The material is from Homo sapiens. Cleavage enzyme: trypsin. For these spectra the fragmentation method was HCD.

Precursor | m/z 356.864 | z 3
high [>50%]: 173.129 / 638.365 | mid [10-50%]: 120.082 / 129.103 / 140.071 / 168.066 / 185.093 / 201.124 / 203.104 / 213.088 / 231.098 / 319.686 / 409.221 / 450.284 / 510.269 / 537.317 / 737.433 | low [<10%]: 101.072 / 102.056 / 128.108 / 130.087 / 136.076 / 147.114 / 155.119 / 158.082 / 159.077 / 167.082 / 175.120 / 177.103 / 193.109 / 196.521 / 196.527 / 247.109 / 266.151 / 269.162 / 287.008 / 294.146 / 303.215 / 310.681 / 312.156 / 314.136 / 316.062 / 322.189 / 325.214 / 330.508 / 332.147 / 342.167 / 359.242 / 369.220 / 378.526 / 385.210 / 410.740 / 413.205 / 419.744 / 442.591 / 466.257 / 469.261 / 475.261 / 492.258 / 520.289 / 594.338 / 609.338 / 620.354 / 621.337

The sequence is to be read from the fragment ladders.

Precursor m/z = 356.864, charge = 3+, neutral mass = 1067.570 Da.

The y series goes from the C-terminus, and its starting value is water plus a proton (19.018):
y1 147.114: +128.096 = K
y2 303.215: +156.101 = R
y3 450.284: +147.069 = F
y4 537.317: +87.033 = S
y5 638.365: +101.048 = T
y6 737.433: +99.068 = V
Step from the last y ion to MH+: 331.14 = unidentified residues

Reading the b ions from the N-terminus, with a proton (1.007) as the start:
b2 231.098: +230.091 = possibly E + T, or M + V
b3 332.147: +101.049 = T

Combined: [gap 230.091]TVTSFRK. These steps give only the mass of each gap.

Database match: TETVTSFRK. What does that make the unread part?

TE weighs 230.090, for the gap of 230.091.
The peptide's calculated mass is 1067.561 Da.

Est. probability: 0.99
Peaks accounted for: {"imm E": 102.06, "imm F": 120.08, "y1-H2O": 129.10, "y1-NH3": 130.09, "y1": 147.11, "internal TV-CO": 173.13, "internal TV": 201.12, "a2": 203.10, "b2-H2O": 213.09, "b2": 231.10, "y4++": 269.16, "y2": 303.22, "y5-H2O++": 310.68, "b3-H2O": 314.14, "y5++": 319.69, "b3": 332.15, "y6++": 369.22, "y7-H2O++": 410.74, "b4-H2O": 413.21, "y7++": 419.74, "y3": 450.28, "y8-H2O++": 475.26, "internal TSFR": 492.26, "y4-NH3": 520.29, "y4": 537.32, "y5-H2O": 620.35, "y5-NH3": 621.34, "y5": 638.37, "y6": 737.43}